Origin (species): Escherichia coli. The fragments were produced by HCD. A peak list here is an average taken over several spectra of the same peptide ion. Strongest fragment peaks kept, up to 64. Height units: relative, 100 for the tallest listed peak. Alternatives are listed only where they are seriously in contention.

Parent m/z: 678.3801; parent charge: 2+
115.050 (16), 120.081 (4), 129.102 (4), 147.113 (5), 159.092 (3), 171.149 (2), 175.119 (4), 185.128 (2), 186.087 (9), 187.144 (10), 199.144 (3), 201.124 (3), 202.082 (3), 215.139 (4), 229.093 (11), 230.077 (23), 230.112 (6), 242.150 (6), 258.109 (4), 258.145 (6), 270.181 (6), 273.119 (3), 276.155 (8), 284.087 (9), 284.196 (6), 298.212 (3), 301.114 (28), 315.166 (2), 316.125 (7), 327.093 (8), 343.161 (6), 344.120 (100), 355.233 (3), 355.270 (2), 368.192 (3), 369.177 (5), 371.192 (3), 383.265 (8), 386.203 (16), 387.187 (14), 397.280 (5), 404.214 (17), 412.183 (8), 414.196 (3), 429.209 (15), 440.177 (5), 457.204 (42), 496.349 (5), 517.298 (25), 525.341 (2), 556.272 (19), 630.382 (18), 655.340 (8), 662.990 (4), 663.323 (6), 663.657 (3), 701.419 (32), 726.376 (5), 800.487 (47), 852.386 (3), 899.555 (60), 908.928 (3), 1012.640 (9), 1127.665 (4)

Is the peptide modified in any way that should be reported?
Yes: carbamylation on the N-terminus.

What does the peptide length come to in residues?
A total of 12 residues.

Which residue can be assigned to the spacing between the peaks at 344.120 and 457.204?
Difference 113.084, in line with leucine or isoleucine (L/I) (residue mass 113.084).

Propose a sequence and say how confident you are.
[+43.0058]-ANDIVVALLQEK
Certainty: firm

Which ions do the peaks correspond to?
b3+: 344.120
y8+: 899.555
y7+: 800.487
b4+: 457.204
y6+: 701.419
y4+: 517.298
internal ND: 230.077
b5+: 556.272
y5+: 630.382
y3+: 404.214
b1+: 115.050
y3-H2O+: 386.203
a4+: 429.209
y3-NH3+: 387.187
b2+: 229.093
y9+: 1012.640
b6+: 655.340
y2+: 276.155
b3-NH3+: 327.093
internal IVVA: 383.265
a3+: 316.125
y2-H2O+: 258.145
internal VVA: 270.181
internal VAL: 284.196
internal NDI: 343.161
internal QE-CO: 230.112
internal LQ: 242.150
b4-NH3+: 440.177
internal VALL: 397.280
b7+: 726.376
y1+: 147.113
y10+: 1127.665
internal QE: 258.109
y1-H2O+: 129.102
internal LQE: 371.192
internal ND-CO: 202.082
internal VV: 199.144
internal ALL: 298.212
internal LLQ: 355.233
internal VV-CO: 171.149
internal AL: 185.128

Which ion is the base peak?
m/z 344.120 is due to b3+, that is, the first 3 residues (AND), charge 1+.

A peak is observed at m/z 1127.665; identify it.
At m/z 1127.665 the ion is y10+, which denotes the last 10 residues (DIVVALLQEK), charge 1+.

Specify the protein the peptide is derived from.
Isoleucine--tRNA ligase (ileS, P00956), residues 379 to 390.

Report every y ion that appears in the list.
y1, y2, y3, y4, y5, y6, y7, y8, y9 and y10.